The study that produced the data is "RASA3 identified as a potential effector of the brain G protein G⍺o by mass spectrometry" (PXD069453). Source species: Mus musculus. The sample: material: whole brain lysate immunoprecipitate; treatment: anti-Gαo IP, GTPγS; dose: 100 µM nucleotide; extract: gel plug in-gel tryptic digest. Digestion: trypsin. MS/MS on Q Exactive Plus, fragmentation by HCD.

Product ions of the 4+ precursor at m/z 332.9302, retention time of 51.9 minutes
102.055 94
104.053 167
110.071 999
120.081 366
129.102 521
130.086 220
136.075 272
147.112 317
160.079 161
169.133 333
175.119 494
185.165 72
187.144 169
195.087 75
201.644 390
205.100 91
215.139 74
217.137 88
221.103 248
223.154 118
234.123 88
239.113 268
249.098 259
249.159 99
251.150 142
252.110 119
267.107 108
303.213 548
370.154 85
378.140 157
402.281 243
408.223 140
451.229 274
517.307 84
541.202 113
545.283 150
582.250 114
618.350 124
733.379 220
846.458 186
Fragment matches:
m/z 175.119: y1 +R
m/z 303.213: y2 +K
m/z 402.281: y3 +V
m/z 201.644: y3++
m/z 517.307: y4 +D
m/z 618.350: y5 +T
m/z 733.379: y6 +D
m/z 846.458: y7 +L
m/z 217.137: a2
m/z 221.103: int. TH-H2O
m/z 223.154: int. HL-CO
m/z 239.113: int. TH
m/z 251.150: int. HL
m/z 370.154: int. MTH
m/z 104.053: M immonium
m/z 110.071: H immonium
Candidates:
  LMTHLDTDVKR (confidence 99%)
PTMs: none; Elemental formula: C56H97N17O18S; Bond coverage: 7 of 10; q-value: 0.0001; Measured neutral mass: 1327.692 Da; Residues whose order the peaks leave open: L1-H4